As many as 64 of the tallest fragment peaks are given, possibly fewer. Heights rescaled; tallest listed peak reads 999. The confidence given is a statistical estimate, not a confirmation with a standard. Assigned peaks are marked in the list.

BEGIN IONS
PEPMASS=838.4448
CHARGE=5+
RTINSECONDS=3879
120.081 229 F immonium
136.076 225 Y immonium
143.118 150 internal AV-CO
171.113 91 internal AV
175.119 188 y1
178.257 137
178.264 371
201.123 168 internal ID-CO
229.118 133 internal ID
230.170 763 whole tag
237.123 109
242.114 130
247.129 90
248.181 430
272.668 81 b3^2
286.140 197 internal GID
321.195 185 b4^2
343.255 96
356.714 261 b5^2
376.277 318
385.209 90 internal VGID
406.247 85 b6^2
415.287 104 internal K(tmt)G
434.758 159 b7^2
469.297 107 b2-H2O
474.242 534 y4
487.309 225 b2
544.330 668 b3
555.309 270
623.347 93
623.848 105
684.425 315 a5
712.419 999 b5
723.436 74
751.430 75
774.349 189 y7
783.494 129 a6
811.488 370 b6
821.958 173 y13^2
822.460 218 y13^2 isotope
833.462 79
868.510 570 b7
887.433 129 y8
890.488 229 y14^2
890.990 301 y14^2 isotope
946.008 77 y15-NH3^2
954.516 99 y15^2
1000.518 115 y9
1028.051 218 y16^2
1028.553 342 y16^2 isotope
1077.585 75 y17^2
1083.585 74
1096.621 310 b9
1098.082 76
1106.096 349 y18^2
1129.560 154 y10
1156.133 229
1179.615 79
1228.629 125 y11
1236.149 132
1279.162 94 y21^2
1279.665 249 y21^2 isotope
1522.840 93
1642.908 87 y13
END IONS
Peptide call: (ac)-SK(tmt)GPAVGIDLGTTYSC(cam)VGVFQHGK(tmt)VEIIANDQGNR
Probability: 99%
Close rivals: none
Mods: acetylation on the N-terminus, a TMT 6/10/11-plex tag on K2, carbamidomethylation on C16 and a TMT 6/10/11-plex tag on K24 | Chemical formula: C177[13C]8H297N49[15N]2O57S | Calculated monoisotopic mass: 4187.1839 Da | Error: +0.9 ppm | Explained intensity: 78% | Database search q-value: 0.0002 | Stretches of unproven order: S1-K2, I8-D9, L10-Y14, S15-V17, G23-K24, A29-D31, Q32-N34

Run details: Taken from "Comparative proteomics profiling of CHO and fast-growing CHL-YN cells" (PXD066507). The sample under study is from Cricetulus griseus. Sample details: tmt channels: CHO-K1-IgG cells, CHL-YN-IgG cells, lung tissue (triplicates); fraction: 12. Enzyme: trypsin. The instrument was Orbitrap Fusion Lumos, and the fragmentation method was HCD.